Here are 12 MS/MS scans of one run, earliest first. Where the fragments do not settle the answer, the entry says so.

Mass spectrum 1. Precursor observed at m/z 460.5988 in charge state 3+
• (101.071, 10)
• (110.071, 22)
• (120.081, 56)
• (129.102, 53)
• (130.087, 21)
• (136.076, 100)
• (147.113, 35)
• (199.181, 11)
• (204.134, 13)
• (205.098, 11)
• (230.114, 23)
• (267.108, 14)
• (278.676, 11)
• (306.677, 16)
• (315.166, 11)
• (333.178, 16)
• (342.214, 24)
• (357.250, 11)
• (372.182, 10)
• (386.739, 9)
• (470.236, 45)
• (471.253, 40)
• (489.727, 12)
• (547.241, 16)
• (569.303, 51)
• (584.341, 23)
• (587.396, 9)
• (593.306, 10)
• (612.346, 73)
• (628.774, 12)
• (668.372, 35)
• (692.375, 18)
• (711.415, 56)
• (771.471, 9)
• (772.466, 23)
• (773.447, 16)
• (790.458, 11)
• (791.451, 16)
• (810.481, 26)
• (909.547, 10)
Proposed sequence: LIRNDVVVHEGK via the M+1 peak (high)
Mods: none
Marked peaks: 147.113 [y1], 204.134 [y2], 333.178 [y3], 470.236 [y4], 569.303 [y5], 668.372 [y6], 612.346 [b5], 306.677 [b5(2+)], 711.415 [b6], 810.481 [b7], 909.547 [b8], 129.102 [y1-18], 130.087 [y1-17], 315.166 [y3-18], 199.181 [a2], 267.108 [int. HE], 110.071 [Imm-H]

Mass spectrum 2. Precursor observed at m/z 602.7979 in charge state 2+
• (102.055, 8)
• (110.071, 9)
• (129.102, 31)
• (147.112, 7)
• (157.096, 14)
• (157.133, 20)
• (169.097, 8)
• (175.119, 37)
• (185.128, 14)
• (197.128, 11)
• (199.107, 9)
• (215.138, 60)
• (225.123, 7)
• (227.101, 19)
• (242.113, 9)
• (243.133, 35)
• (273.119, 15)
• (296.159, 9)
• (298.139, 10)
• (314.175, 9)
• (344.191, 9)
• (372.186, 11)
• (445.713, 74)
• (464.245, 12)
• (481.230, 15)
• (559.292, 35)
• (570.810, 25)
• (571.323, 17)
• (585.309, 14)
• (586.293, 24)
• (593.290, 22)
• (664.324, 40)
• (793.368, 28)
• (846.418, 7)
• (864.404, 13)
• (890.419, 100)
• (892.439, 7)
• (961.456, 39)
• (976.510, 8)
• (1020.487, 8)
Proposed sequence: EIAPEAETSTR via the M+1 peak (high)
Mods: none
Marked peaks: 175.119 [y1], 464.245 [y4], 593.290 [y5], 664.324 [y6], 793.368 [y7], 890.419 [y8], 445.713 [y8(2+)], 961.456 [y9], 481.230 [y9(2+)], 243.133 [b2], 225.123 [b2-18], 296.159 [b3-18], 102.055 [a1], 215.138 [a2], 157.133 [int. IA-28], 169.097 [int. AP], 185.128 [int. IA], 199.107 [int. PE-28], 227.101 [int. PE], 298.139 [int. APE]

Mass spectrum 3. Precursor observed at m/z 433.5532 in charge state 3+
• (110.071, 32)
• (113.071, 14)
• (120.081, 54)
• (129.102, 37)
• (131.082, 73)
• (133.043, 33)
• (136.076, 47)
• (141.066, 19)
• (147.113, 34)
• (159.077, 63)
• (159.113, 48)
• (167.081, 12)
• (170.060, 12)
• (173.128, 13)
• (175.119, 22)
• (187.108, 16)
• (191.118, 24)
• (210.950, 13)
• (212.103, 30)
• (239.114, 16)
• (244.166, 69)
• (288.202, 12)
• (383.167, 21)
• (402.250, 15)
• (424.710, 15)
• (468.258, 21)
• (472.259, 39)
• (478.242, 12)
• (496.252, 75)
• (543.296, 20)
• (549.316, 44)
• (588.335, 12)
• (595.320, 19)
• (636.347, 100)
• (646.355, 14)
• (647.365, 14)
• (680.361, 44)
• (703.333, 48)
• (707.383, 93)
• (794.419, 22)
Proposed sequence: HTSGIVC[Carbamidomethyl]APMPK via the M+1 peak (high)
Mods: carbamidomethylation on C7
Marked peaks: 147.113 [y1], 244.166 [y2], 472.259 [y4], 543.296 [y5], 703.333 [y6], 239.114 [b2], 383.167 [b4], 496.252 [b5], 595.320 [b6], 129.102 [y1-18], 478.242 [b5-18], 468.258 [a5], 110.071 [Imm-H], 133.043 [Imm-C(cam)]

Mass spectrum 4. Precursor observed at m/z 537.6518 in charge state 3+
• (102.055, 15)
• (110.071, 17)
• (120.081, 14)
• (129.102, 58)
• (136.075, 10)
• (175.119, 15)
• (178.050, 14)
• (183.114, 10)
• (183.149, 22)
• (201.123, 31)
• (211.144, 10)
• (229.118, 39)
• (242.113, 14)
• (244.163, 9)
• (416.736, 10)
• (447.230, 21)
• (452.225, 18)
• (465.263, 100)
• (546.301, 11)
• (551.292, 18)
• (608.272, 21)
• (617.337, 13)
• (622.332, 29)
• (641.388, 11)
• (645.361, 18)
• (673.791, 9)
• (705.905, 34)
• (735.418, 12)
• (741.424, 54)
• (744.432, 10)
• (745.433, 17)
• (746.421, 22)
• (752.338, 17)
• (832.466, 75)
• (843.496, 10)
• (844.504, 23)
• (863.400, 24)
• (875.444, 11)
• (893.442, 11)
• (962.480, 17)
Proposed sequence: KAEELLTAVRPNIR via the M+1 peak (fairly high)
Mods: none
Marked peaks: 175.119 [y1], 641.388 [y11(2+)], 705.905 [y12(2+)], 741.424 [y13(2+)], 183.114 [b2-17], 102.055 [Imm-E]

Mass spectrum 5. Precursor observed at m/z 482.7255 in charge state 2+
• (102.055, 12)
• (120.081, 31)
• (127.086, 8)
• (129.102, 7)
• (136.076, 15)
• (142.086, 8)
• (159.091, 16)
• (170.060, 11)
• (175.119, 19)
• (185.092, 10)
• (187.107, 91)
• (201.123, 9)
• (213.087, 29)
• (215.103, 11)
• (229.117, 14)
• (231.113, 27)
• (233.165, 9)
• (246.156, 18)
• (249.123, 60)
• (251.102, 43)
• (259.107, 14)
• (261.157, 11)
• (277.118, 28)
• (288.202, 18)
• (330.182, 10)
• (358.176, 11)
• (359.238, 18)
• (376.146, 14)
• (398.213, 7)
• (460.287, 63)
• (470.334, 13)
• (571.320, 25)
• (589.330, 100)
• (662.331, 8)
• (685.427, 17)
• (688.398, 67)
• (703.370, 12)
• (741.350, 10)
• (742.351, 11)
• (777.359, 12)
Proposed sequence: WDC[Carbamidomethyl]VDIR via the M+1 peak (fairly high)
Mods: carbamidomethylation on C3
Marked peaks: 175.119 [y1], 288.202 [y2], 662.331 [y5], 777.359 [y6], 159.091 [Imm-W]

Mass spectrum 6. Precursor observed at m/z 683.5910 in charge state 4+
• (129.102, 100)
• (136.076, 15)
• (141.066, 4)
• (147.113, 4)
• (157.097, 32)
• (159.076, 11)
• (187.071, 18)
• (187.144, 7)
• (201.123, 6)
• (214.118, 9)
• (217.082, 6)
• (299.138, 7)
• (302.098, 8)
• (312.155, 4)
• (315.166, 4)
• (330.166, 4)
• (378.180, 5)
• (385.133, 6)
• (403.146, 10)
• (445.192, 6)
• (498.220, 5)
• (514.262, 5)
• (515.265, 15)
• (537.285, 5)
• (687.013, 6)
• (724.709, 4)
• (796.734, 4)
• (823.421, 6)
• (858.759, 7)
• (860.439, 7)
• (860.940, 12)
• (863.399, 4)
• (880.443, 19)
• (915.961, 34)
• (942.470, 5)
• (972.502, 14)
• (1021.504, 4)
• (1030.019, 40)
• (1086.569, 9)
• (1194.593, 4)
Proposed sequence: GVGEDTIDIANSSRPINKNELEAC[Carbamidomethyl]K via the M+1 peak (high)
Mods: carbamidomethylation on C24
Marked peaks: 147.113 [y1], 378.180 [y3], 863.399 [y7], 823.421 [y14(2+)], 880.443 [y15(2+)], 915.961 [y16(2+)], 972.502 [y17(2+)], 1030.019 [y18(2+)], 687.013 [y18(3+)], 724.709 [y19(3+)], 1194.593 [y21(2+)], 796.734 [y21(3+)], 858.759 [y23(3+)], 157.097 [b2], 214.118 [b3], 1021.504 [y18-17(2+)], 129.102 [a2], 159.076 [int. GE-28], 187.071 [int. GE], 217.082 [int. DT], 302.098 [int. GED], 312.155 [int. DTI-18], 330.166 [int. DTI], 403.146 [int. GEDT], 445.192 [int. DTID]

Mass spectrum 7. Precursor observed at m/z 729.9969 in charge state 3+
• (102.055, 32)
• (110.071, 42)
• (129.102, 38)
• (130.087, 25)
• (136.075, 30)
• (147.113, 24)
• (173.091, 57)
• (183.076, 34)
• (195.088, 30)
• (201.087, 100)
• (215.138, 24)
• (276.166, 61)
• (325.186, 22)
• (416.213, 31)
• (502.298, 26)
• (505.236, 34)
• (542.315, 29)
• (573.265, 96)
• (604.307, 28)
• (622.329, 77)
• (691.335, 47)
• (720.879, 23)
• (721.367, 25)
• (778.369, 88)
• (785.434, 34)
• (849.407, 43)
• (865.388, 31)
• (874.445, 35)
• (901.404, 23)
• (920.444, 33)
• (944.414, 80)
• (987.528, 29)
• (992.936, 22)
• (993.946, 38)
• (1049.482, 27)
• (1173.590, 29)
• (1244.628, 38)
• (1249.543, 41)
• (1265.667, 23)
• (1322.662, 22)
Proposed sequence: EAVSADLDHAEEAASSVNDTR via the M+1 peak (high)
Mods: none | Species: Rhizobium johnstonii
Marked peaks: 276.166 [y2], 505.236 [y4], 604.307 [y5], 691.335 [y6], 778.369 [y7], 849.407 [y8], 920.444 [y9], 1049.482 [y10], 865.388 [y16(2+)], 944.414 [y18(2+)], 993.946 [y19(2+)], 201.087 [b2], 183.076 [b2-18], 102.055 [a1], 173.091 [a2], 110.071 [Imm-H]

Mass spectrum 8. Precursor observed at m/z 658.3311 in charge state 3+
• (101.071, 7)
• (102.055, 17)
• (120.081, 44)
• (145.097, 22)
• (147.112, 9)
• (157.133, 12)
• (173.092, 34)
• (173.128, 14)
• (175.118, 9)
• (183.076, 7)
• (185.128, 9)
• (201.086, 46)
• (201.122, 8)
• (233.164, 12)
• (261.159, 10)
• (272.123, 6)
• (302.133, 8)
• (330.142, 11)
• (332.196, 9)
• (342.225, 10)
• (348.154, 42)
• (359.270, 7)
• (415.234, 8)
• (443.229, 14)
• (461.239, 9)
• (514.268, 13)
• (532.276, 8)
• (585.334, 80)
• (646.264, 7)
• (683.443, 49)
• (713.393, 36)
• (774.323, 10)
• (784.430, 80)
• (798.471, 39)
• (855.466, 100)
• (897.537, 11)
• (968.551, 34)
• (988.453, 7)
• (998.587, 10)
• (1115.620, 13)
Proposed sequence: TAEADSAAGAETVDPAGVIVK via the M+1 peak (high)
Mods: none | Species: Rhizobium johnstonii
Marked peaks: 147.112 [y1], 683.443 [y7], 342.225 [y7(2+)], 798.471 [y8], 897.537 [y9], 998.587 [y10], 173.092 [b2], 302.133 [b3], 646.264 [b7], 774.323 [b9], 145.097 [a2], 272.123 [int. AEA], 102.055 [Imm-E]

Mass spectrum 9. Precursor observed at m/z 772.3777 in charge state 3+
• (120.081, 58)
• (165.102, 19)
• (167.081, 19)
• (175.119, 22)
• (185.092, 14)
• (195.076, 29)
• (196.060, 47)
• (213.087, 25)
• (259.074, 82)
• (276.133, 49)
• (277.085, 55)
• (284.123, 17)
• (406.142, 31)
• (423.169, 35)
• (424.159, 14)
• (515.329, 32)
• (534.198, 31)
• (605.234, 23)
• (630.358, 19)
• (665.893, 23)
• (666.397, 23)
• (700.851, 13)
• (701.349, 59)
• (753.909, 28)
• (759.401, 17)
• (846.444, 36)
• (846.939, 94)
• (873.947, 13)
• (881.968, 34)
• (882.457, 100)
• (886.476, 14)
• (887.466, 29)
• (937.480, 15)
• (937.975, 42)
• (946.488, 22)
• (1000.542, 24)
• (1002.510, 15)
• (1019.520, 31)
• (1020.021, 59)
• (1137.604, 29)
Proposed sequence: EM[Oxidation]FQAGELQQHLQEN[Deamidated]GIAVR (high)
Mods: oxidation on M2 and deamidation on N15
Marked peaks: 175.119 [y1], 515.329 [y5], 630.358 [y6], 759.401 [y7], 887.466 [y8], 1000.542 [y9], 1137.604 [y10], 753.909 [y13(2+)], 846.939 [y15(2+)], 882.457 [y16(2+)], 946.488 [y17(2+)], 1020.021 [y18(2+)], 277.085 [b2], 424.159 [b3], 873.947 [y16-17(2+)], 937.480 [y17-18(2+)], 937.975 [y17-17(2+)], 213.087 [b2-64], 259.074 [b2-18], 406.142 [b3-18], 534.198 [b4-18], 605.234 [b5-18], 276.133 [int. FQ], 423.169 [int. M[Oxidation]FQ], 120.081 [Imm-F]

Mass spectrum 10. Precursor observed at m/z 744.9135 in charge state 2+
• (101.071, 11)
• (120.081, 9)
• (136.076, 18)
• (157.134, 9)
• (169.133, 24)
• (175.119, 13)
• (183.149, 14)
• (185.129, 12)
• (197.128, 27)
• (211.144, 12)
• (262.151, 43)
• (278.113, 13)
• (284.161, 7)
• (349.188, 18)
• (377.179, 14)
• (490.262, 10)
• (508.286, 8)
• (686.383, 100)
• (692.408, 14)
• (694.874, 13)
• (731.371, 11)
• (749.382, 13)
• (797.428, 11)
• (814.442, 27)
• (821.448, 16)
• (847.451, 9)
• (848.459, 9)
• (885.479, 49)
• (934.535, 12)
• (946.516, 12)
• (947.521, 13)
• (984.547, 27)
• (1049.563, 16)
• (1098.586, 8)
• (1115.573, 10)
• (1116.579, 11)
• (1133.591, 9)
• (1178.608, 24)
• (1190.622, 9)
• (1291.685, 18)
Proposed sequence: VPLEDLEALYGIR via the M+1 peak (low) or VPIEDLEALYGIR via the M+1 peak (low)
I/L variants: identical fragment masses.
Marked peaks for the first candidate: 175.119 [y1], 508.286 [y4], 692.408 [y6], 821.448 [y7], 934.535 [y8], 1049.563 [y9], 1178.608 [y10], 1291.685 [y11], 694.874 [y12(2+)], 197.128 [b2], 169.133 [a2], 136.076 [Imm-Y]

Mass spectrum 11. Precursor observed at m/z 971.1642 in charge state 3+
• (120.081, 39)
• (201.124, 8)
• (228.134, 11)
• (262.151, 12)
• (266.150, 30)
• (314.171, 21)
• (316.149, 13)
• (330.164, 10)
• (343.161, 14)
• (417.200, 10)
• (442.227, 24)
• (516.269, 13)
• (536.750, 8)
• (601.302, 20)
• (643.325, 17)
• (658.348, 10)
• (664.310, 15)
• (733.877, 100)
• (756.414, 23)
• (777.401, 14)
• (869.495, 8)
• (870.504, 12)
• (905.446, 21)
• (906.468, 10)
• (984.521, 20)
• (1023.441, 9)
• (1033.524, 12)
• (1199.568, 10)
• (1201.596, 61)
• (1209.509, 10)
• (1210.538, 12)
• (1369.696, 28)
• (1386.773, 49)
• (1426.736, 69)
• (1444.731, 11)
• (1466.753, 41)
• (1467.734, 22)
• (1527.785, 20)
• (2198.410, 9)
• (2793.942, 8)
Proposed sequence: VDVLTDILDPDTFPPAPAQGAIC[Carbamidomethyl]IESR via the M+1 peak (high)
Mods: carbamidomethylation on C23
Marked peaks: 262.151 [y2], 664.310 [y5], 777.401 [y6], 905.446 [y8], 1033.524 [y9], 1201.596 [y11], 601.302 [y11(2+)], 1369.696 [y13], 1466.753 [y14], 733.877 [y14(2+)], 314.171 [b3], 643.325 [b6], 756.414 [b7], 869.495 [b8], 984.521 [b9], 1444.731 [b13], 1426.736 [b13-18], 266.150 [int. PPA], 330.164 [int. LTD], 120.081 [Imm-F], 870.504 [b8 isotope]

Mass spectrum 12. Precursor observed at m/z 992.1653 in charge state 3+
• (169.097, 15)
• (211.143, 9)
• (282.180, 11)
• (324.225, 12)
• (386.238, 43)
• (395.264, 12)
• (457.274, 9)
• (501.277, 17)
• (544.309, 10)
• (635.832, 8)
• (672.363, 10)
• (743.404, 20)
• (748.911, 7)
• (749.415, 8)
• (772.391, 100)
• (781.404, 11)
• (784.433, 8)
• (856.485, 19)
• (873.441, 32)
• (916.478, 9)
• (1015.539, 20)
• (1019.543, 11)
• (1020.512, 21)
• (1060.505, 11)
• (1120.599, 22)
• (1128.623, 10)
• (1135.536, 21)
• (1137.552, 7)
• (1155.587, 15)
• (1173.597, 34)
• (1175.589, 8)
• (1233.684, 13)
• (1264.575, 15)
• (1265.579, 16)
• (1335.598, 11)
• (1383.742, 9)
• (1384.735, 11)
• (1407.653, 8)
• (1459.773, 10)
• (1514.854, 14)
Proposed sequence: TGSLGLSSEDLLPLLAAAEDFTPSSPASAR via the M+1 peak (fairly high)
Mods: none
Marked peaks: 501.277 [y5], 772.391 [y8], 873.441 [y9], 1020.512 [y10], 1135.536 [y11], 1264.575 [y12], 1335.598 [y13], 1060.505 [b11], 1173.597 [b12], 1383.742 [b14], 1155.587 [b12-18], 169.097 [int. PA], 211.143 [int. LP], 324.225 [int. LLP], 395.264 [int. PLLA], 1265.579 [y12 isotope], 1384.735 [b14 isotope]

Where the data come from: The digesting enzyme was trypsin. The mass spectrometer used was Orbitrap Exploris 480, with HCD as the fragmentation method.